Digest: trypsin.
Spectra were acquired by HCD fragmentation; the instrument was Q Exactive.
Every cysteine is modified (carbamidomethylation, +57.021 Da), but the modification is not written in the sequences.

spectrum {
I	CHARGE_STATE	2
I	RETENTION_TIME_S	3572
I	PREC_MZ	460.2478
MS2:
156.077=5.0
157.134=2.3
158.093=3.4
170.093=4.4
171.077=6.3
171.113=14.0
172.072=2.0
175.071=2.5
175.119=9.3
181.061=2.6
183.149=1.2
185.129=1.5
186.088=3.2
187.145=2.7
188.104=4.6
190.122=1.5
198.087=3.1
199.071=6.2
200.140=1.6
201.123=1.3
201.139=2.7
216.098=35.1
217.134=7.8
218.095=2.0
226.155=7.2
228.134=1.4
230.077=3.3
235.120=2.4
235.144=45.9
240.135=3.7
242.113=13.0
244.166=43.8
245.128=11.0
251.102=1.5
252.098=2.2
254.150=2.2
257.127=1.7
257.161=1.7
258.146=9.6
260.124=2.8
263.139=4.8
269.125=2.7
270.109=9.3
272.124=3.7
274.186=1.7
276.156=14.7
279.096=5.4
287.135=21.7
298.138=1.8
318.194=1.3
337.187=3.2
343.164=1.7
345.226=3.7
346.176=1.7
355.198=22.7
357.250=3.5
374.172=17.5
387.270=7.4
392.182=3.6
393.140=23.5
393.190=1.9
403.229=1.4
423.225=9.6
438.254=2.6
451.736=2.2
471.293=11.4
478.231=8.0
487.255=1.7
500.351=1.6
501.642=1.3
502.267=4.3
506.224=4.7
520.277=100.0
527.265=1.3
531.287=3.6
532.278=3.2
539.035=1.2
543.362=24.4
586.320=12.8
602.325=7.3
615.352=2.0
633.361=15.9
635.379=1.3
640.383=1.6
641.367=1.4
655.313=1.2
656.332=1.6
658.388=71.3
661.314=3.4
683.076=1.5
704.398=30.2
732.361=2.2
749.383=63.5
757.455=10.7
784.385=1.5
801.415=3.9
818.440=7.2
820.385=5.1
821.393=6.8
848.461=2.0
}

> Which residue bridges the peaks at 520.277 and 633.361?
With a residue mass of 113.084, leucine or isoleucine (L/I) matches the gap of 113.084.

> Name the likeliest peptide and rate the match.
TNALPFEK [confident]

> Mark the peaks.
y(2) (276.156), y(3) (423.225), y(4) (520.277), y(5) (633.361), y(6) (704.398), y(7) (818.440), b(2) (216.098), b(3) (287.135), y(2)-H2O (258.146), y(4)-H2O (502.267), y(5)-H2O (615.352), y(7)-NH3 (801.415), b(2)-H2O (198.087), b(2)-NH3 (199.071), b(3)-H2O (269.125), b(3)-NH3 (270.109), a(2) (188.104), p-NH3++ (451.736), int(PFE) (374.172), int(LPFE) (487.255)
Likely also present: YVDGVIVR, 2+, precursor 460.76. Ions: y(1) (175.119), b(2) (263.139), y(2) (274.186), y(3) (387.270), y(5) (543.362), y(6) (658.388), y(7) (757.455)